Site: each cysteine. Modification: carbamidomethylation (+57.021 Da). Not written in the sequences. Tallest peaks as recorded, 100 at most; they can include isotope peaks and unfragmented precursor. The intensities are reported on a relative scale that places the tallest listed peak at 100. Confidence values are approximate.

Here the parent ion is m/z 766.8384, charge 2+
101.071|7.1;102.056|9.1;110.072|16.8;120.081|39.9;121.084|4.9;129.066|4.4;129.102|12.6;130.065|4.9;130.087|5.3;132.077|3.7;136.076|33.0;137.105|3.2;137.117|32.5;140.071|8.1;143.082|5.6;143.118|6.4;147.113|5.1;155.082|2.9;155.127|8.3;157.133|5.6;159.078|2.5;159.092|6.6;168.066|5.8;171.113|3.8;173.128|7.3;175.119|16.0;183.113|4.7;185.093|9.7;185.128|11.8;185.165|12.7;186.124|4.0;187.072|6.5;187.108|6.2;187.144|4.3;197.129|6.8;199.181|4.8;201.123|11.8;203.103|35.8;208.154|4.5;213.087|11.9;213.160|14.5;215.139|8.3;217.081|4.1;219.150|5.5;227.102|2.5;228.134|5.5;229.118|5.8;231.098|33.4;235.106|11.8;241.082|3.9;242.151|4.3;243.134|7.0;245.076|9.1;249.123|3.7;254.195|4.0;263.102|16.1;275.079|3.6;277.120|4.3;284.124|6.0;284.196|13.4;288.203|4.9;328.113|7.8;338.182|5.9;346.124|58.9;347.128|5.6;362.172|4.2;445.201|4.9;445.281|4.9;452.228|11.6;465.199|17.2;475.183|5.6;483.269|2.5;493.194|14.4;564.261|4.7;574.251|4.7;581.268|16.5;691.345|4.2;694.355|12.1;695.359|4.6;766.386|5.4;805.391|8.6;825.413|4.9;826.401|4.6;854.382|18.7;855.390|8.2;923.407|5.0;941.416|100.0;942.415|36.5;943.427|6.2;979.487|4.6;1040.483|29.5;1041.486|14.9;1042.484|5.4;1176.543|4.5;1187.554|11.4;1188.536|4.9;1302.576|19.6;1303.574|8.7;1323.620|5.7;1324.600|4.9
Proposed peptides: {"TEDFVSCIENYR": "high"}
Calculated mass: 1531.6613 Da
Share of listed intensity explained: 63%
Cleavages seen: 10 of 11
Protein: WD repeat- and FYVE domain-containing protein 4 (WDFY4, Q6ZS81)
Location: 2220-2231
Taxon: Homo sapiens
Precursor neutral mass: 1531.662 Da
Order not fixed by the main ion series: T1-E2
Marked peaks: 175.119 is y1 +R, 338.182 is y2 +Y, 452.228 is y3 +N, 581.268 is y4 +E, 694.355 is y5 +I, 854.382 is y6 +C, 941.416 is y7 +S, 1040.483 is y8 +V, 1187.554 is y9 +F, 1302.576 is y10 +D, 231.098 is b2 +TE, 346.124 is b3 +D, 493.194 is b4 +F, 923.407 is y7-H2O, 213.087 is b2-H2O, 328.113 is b3-H2O, 475.183 is b4-H2O, 574.251 is b5-H2O, 203.103 is a2, 465.199 is a4, 187.108 is internal VS, 215.139 is internal IE-CO, 217.081 is internal ED-CO, 235.106 is internal DF-CO, 243.134 is internal IE, 245.076 is internal ED, 263.102 is internal DF, 362.172 is internal DFV, 102.056 is E immonium, 120.081 is F immonium, 136.076 is Y immonium, 121.084 is F immonium isotope, 347.128 is b3 isotope, 695.359 is y5 isotope, 855.390 is y6 isotope, 942.415 is y7 isotope, 943.427 is y7 2nd isotope, 1041.486 is y8 isotope, 1042.484 is y8 2nd isotope, 1303.574 is y10 isotope

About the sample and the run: The sample was taken from Homo sapiens. Sample conditions: material: formalin-fixed paraffin-embedded tumor tissue; clinical group: diffuse large B-cell lymphoma; mixed: patient tumor and super-SILAC cell line standard; extract: tryptic peptides, strong anion exchange fractionation. Proteins were digested with trypsin. The method of fragmentation was HCD.